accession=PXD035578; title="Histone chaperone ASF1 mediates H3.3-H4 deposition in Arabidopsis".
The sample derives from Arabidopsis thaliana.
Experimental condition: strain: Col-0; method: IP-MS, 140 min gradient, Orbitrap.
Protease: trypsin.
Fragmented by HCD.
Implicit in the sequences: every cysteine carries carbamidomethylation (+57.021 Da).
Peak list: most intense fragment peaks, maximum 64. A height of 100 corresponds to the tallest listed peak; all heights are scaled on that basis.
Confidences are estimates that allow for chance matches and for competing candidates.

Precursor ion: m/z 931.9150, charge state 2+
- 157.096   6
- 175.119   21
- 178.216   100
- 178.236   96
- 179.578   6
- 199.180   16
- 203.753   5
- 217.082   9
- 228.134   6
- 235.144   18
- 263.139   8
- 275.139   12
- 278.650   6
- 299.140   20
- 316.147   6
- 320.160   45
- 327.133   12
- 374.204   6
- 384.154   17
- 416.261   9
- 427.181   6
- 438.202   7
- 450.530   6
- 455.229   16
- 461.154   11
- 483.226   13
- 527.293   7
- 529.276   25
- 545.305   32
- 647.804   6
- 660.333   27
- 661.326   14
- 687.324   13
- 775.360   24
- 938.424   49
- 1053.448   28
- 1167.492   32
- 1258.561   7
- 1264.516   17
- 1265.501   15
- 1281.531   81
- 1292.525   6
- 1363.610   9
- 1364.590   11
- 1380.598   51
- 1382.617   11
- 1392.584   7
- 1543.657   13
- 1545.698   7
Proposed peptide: VGYYVNNDYDDEQLR
ID confidence: high
Mods: none
Monoisotopic mass: 1861.8119 Da
Precursor mass error: +1.9 ppm
Cleavages seen: 12 of 14
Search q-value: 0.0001
Measured neutral mass: 1861.815 Da
Residues whose order the peaks leave open: V1-G2, Q13-L14
Ions assigned: 175.12 (y(1) +R) | 416.26 (y(3) +QL) | 545.31 (y(4) +E) | 660.33 (y(5) +D) | 775.36 (y(6) +D) | 938.42 (y(7) +Y) | 1053.45 (y(8) +D) | 1167.49 (y(9) +N) | 1281.53 (y(10) +N) | 1380.60 (y(11) +V) | 1543.66 (y(12) +Y) | 157.10 (b(2) +VG) | 320.16 (b(3) +Y) | 483.23 (b(4) +Y) | 527.29 (y(4)-H2O) | 1264.52 (y(10)-NH3) | 455.23 (a(4)) | 235.14 (internal YV-CO) | 263.14 (internal YV) | 299.14 (internal YY-CO) | 327.13 (internal YY) | 384.15 (internal GYY)